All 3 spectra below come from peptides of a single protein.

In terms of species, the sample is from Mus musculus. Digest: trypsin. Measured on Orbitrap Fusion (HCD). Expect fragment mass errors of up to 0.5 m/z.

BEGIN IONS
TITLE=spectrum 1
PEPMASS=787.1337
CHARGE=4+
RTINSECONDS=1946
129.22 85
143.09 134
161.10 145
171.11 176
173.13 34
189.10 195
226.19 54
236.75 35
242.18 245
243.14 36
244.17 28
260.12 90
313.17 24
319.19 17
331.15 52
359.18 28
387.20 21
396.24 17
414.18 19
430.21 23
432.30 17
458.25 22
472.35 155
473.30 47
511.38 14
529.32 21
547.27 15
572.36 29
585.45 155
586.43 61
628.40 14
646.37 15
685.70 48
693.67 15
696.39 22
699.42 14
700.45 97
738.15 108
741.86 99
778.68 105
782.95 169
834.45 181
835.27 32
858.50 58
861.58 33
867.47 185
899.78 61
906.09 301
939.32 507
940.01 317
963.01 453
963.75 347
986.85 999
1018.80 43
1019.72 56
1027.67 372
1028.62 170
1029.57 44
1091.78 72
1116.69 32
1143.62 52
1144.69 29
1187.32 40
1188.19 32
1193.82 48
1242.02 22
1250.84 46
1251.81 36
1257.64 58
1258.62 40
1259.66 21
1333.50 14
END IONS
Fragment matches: a2 = 161.10, b2-H2O = 171.11, b2 = 189.10, y4 2+ = 236.75, b3-H2O = 242.18, b3 = 260.12, b4-H2O = 313.17, b4 = 331.15, b5 = 432.30, y4 = 472.35, y4 isotope = 473.30, b6-H2O = 529.32, b6 = 547.27, y11 2+ = 572.36, y5 = 585.45, y5 isotope = 586.43, b7 = 646.37, y6 = 700.45, y14 2+ = 741.86, precursor-H2O 4+ = 782.95, y24 3+ = 834.45, y8 = 858.50, y25 3+ = 867.47, y27 3+ = 939.32, y28 3+ = 963.01, y29 3+ = 986.85, y20 2+ = 1027.67, y21 2+ = 1091.78, y11 = 1143.62, y23 2+ = 1193.82, y24 2+ = 1250.84, y12 = 1257.64
Interpretation: STAATDVNGFKPSGSENPKNNGNSADLPLSR (0.99)

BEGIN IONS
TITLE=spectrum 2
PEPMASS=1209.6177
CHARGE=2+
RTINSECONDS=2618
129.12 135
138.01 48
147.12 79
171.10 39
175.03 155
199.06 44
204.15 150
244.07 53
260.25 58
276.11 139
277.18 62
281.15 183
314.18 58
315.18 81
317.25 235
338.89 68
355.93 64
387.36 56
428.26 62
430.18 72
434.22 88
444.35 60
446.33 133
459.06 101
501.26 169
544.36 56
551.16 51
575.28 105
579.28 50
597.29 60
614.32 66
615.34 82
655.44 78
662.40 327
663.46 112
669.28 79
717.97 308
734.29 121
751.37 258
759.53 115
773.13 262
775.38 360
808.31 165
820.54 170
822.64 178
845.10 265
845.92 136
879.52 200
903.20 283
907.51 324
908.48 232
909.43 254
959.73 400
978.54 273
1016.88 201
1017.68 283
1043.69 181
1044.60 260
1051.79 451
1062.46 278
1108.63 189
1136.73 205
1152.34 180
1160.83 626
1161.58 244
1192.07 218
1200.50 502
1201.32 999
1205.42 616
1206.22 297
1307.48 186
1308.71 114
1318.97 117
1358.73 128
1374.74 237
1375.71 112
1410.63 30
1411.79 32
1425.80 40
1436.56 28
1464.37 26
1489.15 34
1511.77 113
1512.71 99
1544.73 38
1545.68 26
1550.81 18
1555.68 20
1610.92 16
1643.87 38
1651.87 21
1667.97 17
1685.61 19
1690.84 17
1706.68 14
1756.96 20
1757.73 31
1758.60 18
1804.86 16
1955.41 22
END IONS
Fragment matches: y1-H2O = 129.12, y1 = 147.12, y2 = 204.15, b3 = 315.18, y3 = 317.25, y4-H2O = 428.26, y4 = 446.33, b5 = 501.26, y5 = 575.28, b6-NH3 = 597.29, b6 = 614.32, y6 = 662.40, y6 isotope = 663.46, b7-NH3 = 734.29, b7 = 751.37, b15 2+ = 773.13, y7 = 775.38, b8 = 808.31, b16 2+ = 822.64, a9 = 879.52, y17 2+ = 903.20, b9 = 907.51, b9 isotope = 908.48, y18 2+ = 959.73, y20-H2O 2+ = 1043.69, y10 or b10 = 1044.60, b20 2+ = 1051.79, b22 2+ = 1136.73, precursor-H2O 2+ = 1200.50, y13 = 1374.74, y13 isotope = 1375.71, y14 = 1511.77, y14 isotope = 1512.71, b15 = 1544.73, b15 isotope = 1545.68, y15 = 1610.92, b16 = 1643.87, y16 = 1667.97, b17 = 1756.96
Interpretation: LSNADIHGVHSENGLVLSEELGK (0.99)

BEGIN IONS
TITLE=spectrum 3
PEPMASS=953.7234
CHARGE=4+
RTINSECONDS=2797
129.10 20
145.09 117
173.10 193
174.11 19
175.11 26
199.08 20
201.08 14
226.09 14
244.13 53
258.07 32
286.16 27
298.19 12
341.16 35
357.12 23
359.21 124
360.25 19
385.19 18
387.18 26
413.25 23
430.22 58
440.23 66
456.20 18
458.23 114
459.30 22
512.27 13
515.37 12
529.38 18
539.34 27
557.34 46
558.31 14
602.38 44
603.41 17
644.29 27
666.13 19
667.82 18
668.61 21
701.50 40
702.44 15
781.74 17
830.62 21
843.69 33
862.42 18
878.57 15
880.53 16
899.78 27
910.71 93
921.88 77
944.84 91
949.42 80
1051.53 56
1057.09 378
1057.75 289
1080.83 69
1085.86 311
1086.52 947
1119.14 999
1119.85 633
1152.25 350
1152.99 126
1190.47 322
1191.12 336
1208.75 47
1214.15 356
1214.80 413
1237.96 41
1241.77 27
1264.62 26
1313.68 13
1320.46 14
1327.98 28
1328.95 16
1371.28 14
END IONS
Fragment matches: a2 = 145.09, b2 = 173.10, y1 = 175.11, b3 = 244.13, b4-H2O = 341.16, b4 = 359.21, b4 isotope = 360.25, a5 = 430.22, b5-H2O = 440.23, b5 = 458.23, b5 isotope = 459.30, y4 = 515.37, b6-H2O = 539.34, b6 = 557.34, b6 isotope = 558.31, y5 = 602.38, y5 isotope = 603.41, b7 = 644.29, y6 = 701.50, y6 isotope = 702.44, y7 = 830.62, b18-H2O 2+ = 910.71, precursor-H2O 4+ = 949.42, y28 3+ or y18-H2O 2+ = 1057.09, y18-NH3 2+ = 1057.75, y29 3+ = 1085.86, y30 3+ = 1119.14, y31 3+ or b22-H2O 2+ = 1152.25, y32 3+ = 1190.47, y33 3+ = 1214.15, y21 2+ = 1264.62
Interpretation: TAADVVSPGANSVDRLQRPKEESSEDENEVSNILR (0.99)

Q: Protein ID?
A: OTU domain-containing protein 4 (Otud4, B2RRE7).

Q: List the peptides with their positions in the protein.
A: STAATDVNGFKPSGSENPKNNGNSADLPLSR (213-243), LSNADIHGVHSENGLVLSEELGK (299-321), TAADVVSPGANSVDRLQRPKEESSEDENEVSNILR (994-1028).

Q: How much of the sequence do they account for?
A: Of the 1107 residues in the protein, the peptides cover 89, or 8%.